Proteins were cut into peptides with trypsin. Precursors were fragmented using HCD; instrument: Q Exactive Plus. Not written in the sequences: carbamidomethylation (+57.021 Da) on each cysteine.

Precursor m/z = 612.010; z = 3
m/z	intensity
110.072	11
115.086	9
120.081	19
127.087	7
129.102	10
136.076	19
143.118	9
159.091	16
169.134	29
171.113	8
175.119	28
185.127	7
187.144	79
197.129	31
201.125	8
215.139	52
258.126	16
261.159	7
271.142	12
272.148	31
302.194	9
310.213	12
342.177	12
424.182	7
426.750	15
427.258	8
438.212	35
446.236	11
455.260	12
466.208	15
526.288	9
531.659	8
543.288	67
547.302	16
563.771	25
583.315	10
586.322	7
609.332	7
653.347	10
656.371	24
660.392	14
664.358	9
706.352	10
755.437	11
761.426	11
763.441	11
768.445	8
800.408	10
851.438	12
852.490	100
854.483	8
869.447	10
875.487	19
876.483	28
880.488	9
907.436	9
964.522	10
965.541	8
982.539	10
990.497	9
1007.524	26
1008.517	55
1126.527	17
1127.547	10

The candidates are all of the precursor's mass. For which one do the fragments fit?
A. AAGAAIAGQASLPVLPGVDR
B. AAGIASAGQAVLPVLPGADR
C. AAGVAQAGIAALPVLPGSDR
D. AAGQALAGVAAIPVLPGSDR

A

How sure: confident, 99%
Fragment annotation: {"175.119": "y_1", "446.236": "y_4", "543.288": "y_5", "272.148": "y_5++", "656.371": "y_6", "755.437": "y_7", "852.490": "y_8", "426.750": "y_8++", "271.142": "b_4", "342.177": "b_5", "455.260": "b_6", "583.315": "b_8", "869.447": "b_11", "982.539": "b_12", "851.438": "b_11-H2O", "964.522": "b_12-H2O", "115.086": "a_2", "310.213": "internal LPV"}